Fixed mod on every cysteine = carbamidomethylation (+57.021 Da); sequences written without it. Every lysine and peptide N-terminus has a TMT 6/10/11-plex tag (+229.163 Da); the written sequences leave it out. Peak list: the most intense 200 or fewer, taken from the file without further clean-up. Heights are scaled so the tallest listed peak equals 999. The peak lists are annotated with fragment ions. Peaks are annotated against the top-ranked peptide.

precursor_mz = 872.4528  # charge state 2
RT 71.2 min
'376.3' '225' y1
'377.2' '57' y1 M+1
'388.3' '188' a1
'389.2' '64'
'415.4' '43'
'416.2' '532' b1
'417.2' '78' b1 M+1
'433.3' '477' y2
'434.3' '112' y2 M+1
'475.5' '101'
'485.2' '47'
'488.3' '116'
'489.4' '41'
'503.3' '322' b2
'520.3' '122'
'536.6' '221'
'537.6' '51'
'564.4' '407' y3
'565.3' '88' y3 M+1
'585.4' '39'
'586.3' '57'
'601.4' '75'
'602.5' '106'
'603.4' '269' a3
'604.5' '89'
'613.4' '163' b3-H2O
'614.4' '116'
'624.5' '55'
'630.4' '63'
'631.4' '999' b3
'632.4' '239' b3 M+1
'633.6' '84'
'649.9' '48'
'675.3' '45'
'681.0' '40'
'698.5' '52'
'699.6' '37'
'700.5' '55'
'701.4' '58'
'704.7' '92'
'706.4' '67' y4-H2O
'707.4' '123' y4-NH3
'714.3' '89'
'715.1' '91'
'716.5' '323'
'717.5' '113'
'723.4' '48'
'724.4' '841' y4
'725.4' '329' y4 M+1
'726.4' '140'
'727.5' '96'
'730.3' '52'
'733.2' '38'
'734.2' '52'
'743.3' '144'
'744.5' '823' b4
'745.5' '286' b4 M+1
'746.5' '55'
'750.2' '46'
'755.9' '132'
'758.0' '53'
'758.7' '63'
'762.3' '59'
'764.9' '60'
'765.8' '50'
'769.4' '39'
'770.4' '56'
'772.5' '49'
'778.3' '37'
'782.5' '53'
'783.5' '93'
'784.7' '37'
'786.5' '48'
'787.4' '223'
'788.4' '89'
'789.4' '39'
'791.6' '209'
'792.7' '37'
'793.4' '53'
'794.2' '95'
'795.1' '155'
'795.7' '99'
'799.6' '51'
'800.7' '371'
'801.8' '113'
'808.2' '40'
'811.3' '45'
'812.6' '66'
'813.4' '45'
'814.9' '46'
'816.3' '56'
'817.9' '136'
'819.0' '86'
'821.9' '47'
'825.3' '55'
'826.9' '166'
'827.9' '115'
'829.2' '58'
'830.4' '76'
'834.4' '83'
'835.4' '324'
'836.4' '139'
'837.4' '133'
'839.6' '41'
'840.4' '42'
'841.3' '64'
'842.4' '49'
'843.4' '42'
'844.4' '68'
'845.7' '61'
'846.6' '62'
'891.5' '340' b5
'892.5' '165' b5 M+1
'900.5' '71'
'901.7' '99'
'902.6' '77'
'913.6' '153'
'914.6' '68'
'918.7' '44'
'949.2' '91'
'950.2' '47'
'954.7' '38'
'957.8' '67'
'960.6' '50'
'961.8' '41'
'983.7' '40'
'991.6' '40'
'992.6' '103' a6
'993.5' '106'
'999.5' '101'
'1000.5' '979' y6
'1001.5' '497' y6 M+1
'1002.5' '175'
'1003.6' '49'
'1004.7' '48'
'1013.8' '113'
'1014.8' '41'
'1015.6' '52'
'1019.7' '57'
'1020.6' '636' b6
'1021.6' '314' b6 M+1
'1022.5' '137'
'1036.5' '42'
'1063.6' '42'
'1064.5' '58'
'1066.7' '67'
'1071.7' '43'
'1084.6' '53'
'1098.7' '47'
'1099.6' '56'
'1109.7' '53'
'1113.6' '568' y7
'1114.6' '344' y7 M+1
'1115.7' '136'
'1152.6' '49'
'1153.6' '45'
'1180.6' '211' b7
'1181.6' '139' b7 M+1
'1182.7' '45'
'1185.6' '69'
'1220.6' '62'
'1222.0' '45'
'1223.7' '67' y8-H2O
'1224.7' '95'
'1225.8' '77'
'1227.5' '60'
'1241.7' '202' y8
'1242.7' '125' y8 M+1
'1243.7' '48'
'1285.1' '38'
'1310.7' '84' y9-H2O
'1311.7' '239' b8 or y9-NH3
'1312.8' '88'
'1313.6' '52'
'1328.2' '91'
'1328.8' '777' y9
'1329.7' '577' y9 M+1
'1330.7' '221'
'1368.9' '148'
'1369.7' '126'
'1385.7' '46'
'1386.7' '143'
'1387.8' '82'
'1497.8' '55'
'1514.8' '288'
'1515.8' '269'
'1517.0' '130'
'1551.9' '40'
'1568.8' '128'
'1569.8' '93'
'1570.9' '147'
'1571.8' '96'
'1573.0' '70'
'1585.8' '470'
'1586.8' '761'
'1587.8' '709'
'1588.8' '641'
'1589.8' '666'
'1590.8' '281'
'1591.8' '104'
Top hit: WSQLFECMGK [very strong, 99%]
Formula: C73[13C]8H124N16[15N]2O20S2
Calculated mass: 1742.8890 Da
Error: +1.2 ppm
Matched intensity: 44%
Bonds covered: 9 of 9
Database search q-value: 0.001
Protein: Aminotransferase class V domain-containing protein (PECAL_5P17550, A0A8J2WR20)
Species: Pelagomonas calceolata

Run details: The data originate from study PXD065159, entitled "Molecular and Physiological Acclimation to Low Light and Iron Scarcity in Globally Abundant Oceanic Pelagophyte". The biological material was derived from Pelagomonas calceolata. The study examines how the marine pelagophyte Pelagomonas calceolata acclimates to combined iron and light limitation. Cultures grown at high or low light and iron replete, deplete, or iron-resupplied were sampled at day and night for TMT-labelled proteomics, pooled into five TMT 10-plex sets with internal reference channels and fractionated by high-pH chromatography. The sample: strain: CCMP1756; material: cells; medium: Aquil synthetic seawater; mixed conditions: iron replete, deplete and resupply at high and low light, day and night, plus pooled reference; fraction: 10. Enzyme used for proteolysis: trypsin. The fragmentation method was CID, and the measurements were made on LTQ Orbitrap Velos. Expect fragment mass errors of up to 0.5 m/z.